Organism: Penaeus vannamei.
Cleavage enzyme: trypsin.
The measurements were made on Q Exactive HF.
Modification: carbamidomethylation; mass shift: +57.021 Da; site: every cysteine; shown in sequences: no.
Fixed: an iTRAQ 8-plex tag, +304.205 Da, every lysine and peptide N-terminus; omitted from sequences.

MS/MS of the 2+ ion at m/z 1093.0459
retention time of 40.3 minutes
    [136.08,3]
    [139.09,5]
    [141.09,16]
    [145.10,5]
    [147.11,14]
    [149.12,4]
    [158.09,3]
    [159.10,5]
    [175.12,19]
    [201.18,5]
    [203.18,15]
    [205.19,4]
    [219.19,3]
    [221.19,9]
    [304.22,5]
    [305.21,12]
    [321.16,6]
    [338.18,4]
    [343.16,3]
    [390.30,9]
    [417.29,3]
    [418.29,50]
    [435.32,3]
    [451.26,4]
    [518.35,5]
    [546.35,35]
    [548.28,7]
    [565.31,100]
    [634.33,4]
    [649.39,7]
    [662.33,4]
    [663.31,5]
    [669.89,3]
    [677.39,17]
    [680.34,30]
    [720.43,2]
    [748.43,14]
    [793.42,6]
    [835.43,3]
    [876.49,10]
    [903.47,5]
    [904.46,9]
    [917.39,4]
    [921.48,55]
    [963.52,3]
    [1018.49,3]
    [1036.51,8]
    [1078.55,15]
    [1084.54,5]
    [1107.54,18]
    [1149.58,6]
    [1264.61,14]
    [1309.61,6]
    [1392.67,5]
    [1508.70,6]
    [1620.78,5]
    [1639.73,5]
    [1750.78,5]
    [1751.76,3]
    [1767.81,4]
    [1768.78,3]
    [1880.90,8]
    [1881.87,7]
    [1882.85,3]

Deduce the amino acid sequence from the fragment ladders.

From precursor m/z 1093.0459 and charge 2+, the neutral mass comes to 2184.077 Da.

Series: y; read from: C-terminus; start: water plus a proton (19.018):
y1 175.12: +156.10 = R
y2 338.18: +163.06 = Y
y3 451.26: +113.08 = L/I
y4 565.31: +114.05 = N
y5 680.34: +115.03 = maybe D
y6 793.42: +113.08 = L/I
y7 921.48: +128.06 = Q
y8 1036.51: +115.03 = maybe D
y9 1107.54: +71.03 = A
y11 1309.61: +202.07 = a gap, perhaps A + M, or D + S
y13 1508.70: +199.09 = a gap, perhaps A + Q
y14 1639.73: +131.03 = M
y15 1767.81: +128.08 = Q
What remains between the final y ion and the whole peptide (MH+)? 417.27 = L/I with the terminal +304.21

b ions in order from the N-terminus, measured from a proton (1.007):
b1 418.29: +417.28 = L/I with the terminal +304.21
b2 546.35: +128.06 = Q
b3 677.39: +131.04 = M
b4 748.43: +71.04 = A
b5 876.49: +128.06 = Q
b6 963.52: +87.03 = S
b7 1078.55: +115.03 = D
b8 1149.58: +71.03 = A
b9 1264.61: +115.03 = maybe D
b10 1392.67: +128.06 = Q
b12 1620.78: +228.11 = a gap, perhaps D + L/I, or E + V, or M + P

The steps fix LQMAQSDA{115.03}QL{115.03}NLYR, where a mass stands for residues that they leave open. L = Leu or Ile.

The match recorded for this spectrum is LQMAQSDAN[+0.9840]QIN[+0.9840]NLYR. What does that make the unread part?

Gap 115.03 -> N[+0.9840] (115.027)
Gap 115.03 -> N[+0.9840] (115.027)
Total: 2184.079 Da calculated, 2184.077 Da from the precursor.

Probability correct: 99%
Marked peaks:
  136.08 imm(Y)
  158.09 y1-17
  175.12 y1
  321.16 y2-17
  338.18 y2
  343.16 internal-IN[+0.9840]N
  390.30 a1
  418.29 b1
  451.26 y3
  518.35 a2
  546.35 b2
  548.28 y4-17
  565.31 y4
  649.39 a3
  663.31 y5-17
  677.39 b3
  680.34 y5
  720.43 a4
  748.43 b4
  793.42 y6
  876.49 b5
  904.46 y7-17
  921.48 y7
  963.52 b6
  1036.51 y8
  1078.55 b7
  1084.54 parent-17^2
  1107.54 y9
  1149.58 b8
  1264.61 b9
  1309.61 y11
  1392.67 b10
  1508.70 y13
  1620.78 b12
  1639.73 y14
  1750.78 y15-17
  1767.81 y15